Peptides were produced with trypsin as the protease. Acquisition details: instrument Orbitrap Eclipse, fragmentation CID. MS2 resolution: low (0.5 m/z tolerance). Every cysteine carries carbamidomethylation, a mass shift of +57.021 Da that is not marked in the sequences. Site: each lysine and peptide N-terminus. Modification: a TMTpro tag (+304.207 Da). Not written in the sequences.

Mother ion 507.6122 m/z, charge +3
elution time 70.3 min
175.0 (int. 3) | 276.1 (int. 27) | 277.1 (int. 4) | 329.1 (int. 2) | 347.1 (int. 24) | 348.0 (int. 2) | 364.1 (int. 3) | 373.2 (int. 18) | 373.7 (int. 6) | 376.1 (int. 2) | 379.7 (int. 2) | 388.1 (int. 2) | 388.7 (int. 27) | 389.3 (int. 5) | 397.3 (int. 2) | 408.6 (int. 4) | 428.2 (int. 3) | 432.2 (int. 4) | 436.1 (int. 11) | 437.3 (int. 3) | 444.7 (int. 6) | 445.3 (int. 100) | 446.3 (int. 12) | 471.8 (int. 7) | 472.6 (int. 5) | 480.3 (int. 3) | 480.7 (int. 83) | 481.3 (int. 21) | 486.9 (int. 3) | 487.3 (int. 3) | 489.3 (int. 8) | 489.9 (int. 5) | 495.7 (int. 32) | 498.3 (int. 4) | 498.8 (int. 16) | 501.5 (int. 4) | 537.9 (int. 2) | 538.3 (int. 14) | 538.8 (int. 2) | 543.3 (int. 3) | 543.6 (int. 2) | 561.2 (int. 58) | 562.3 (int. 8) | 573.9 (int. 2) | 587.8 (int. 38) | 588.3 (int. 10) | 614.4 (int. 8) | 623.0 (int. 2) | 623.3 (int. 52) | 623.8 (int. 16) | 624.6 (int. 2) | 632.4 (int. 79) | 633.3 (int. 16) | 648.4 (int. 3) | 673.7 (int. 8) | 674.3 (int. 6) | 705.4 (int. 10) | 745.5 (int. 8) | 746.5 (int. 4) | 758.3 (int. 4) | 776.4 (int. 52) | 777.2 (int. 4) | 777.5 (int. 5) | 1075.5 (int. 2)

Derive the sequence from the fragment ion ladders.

The uncharged mass of the precursor at m/z 507.6122 (3+) is 1519.815 Da.

y series from the C-terminal end, starting value H2O + H+ (19.018):
y1 175.0: +156.0 = R
y2 276.1: +101.1 = T
y3 347.1: +71.0 = A
y4 446.3: +99.2 = V
y5 561.2: +114.9 = D
y6 632.4: +71.2 = A
y7 745.5: +113.1 = L/I
Step from the last y ion to MH+: 775.3 = an unassigned stretch

The b ladder begins at 1.007 (a proton) and is read from the N-terminus:
b ion 648.4: +647.4 = an unassigned stretch
b ion 705.4: +57.0 = G
b ion 776.4: +71.0 = A
b ion 1075.5: +299.1 = perhaps L/I + W (order unknown)

Reading, N- to C-terminus: [gap 647.4]GALADVATR (unresolved stretches are given as masses). I and L are not distinguished.

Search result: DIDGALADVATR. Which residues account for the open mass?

647.4: (tmtpro)-DID, 647.345 by calculation
Its calculated mass is 1519.817 Da, and the precursor gives 1519.815.

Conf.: 99%
Ion assignments:
175.0,y1
276.1,y2
347.1,y3
373.2,y7(2+)
388.7,b5(2+)
408.6,y8(2+)
445.3,b6(2+)
446.3,y4
471.8,b7-18(2+)
480.7,b7(2+)
538.3,b8(2+)
543.3,y5-18
561.2,y5
562.3,y5+i
587.8,b9(2+)
623.3,b10(2+)
632.4,y6
633.3,y6+i
648.4,b3
673.7,b11(2+)
705.4,b4
745.5,y7
746.5,y7+i
776.4,b5
1075.5,b8